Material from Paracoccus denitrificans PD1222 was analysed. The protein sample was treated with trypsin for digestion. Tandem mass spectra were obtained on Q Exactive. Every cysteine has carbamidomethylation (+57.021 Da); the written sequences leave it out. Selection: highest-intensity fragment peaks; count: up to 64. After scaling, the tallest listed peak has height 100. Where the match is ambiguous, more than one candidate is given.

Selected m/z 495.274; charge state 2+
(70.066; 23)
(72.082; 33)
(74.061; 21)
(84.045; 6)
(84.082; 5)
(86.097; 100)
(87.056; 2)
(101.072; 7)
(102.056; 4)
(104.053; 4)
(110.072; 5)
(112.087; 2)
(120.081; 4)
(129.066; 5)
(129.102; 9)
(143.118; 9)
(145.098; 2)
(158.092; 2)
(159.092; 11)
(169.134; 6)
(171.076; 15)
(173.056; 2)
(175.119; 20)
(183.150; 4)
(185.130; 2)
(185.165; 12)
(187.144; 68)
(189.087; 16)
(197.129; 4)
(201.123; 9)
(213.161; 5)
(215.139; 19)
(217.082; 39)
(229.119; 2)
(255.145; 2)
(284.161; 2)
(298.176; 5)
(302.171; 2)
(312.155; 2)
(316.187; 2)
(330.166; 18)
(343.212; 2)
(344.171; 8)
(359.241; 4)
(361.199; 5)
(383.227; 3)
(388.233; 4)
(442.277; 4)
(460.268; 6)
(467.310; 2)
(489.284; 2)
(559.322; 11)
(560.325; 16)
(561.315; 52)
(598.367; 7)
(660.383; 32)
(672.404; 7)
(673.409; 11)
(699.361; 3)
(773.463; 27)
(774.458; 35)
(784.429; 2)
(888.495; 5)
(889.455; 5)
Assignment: TDLVTVWR
P(correct): 99%
PTMs: none; Molecular formula: C45H72N12O13; Monoisotopic mass: 988.5342 Da; Intensity explained: 57%; Bond coverage: 7 of 7; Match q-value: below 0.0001; Organism: Paracoccus denitrificans; Observed mass: 988.533 Da
Marked peaks: y1 175.119; y2 361.199; y3 460.268; y4 561.315; y5 660.383; y6 773.463; y7 888.495; b2 217.082; b3 330.166; y1-NH3 158.092; y2-NH3 344.171; b3-H2O 312.155; a1 74.061; a2 189.087; a3 302.171; int LV-CO 185.165; int VT 201.123; int LV 213.161; int DL 229.119; Imm-V 72.082; Imm-L/I 86.097; Imm-R-NH3 112.087; Imm-W 159.092
Probably mixed in: TLTIAELAR/2 at m/z 494.30, with b2 215.139; b3 316.187; y3 359.241; y5 559.322; y6 672.404